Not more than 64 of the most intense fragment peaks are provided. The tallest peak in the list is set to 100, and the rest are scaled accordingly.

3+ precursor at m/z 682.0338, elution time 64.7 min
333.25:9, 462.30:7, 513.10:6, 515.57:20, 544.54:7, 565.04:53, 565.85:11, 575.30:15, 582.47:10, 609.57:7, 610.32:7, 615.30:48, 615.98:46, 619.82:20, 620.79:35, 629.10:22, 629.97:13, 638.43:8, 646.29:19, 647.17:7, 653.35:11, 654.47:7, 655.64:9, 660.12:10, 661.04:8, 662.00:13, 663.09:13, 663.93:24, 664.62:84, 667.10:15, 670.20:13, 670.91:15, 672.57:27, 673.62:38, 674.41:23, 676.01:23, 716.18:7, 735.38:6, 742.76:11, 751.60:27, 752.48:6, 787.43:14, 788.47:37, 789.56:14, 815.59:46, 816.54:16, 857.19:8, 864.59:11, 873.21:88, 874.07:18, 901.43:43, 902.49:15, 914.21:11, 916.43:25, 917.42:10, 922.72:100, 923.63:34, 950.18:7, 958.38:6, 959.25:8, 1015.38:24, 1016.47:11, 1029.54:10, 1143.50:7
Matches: {"SLVDKEDEVKLNVIEGEK": "confident, 99%"}
Mods: none | Elemental formula: C88H150N22O33 | Monoisotopic mass: 2043.0736 Da | Matched intensity: 53% | Cleavages seen: 14 of 17 | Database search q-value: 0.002 | Neutral mass: 2043.080 Da | Stretches of unproven order: N12-V13, G16-K18
Assigned peaks:
- 333.25: y3
- 462.30: y4
- 515.57: y9²⁺
- 565.04: y10²⁺
- 575.30: y5
- 582.47: y15³⁺
- 615.30: y16³⁺
- 629.10: b11²⁺
- 653.35: y17³⁺
- 672.57: b6
- 735.38: b13²⁺
- 751.60: y13²⁺
- 787.43: b7
- 788.47: y7
- 789.56: y7 13C
- 815.59: y14²⁺
- 873.21: y15²⁺
- 901.43: y8
- 902.49: y8 13C
- 916.43: b8
- 917.42: b8 13C
- 922.72: y16²⁺
- 1015.38: b9
- 1016.47: b9 13C
- 1029.54: y9
- 1143.50: b10

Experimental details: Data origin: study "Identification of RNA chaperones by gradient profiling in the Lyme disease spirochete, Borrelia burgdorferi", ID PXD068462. Taxon: Borreliella burgdorferi. Sample details: run type: fraction series; strain: B31-5A4; material: cell lysate; medium: BSK-II medium; extract: glycerol gradient 10-40% fraction; fraction: fraction 4. Protease for the digest: trypsin. Instrument and fragmentation method: LTQ Orbitrap Velos, CID. Low-resolution MS/MS; allow 0.5 m/z on fragment masses.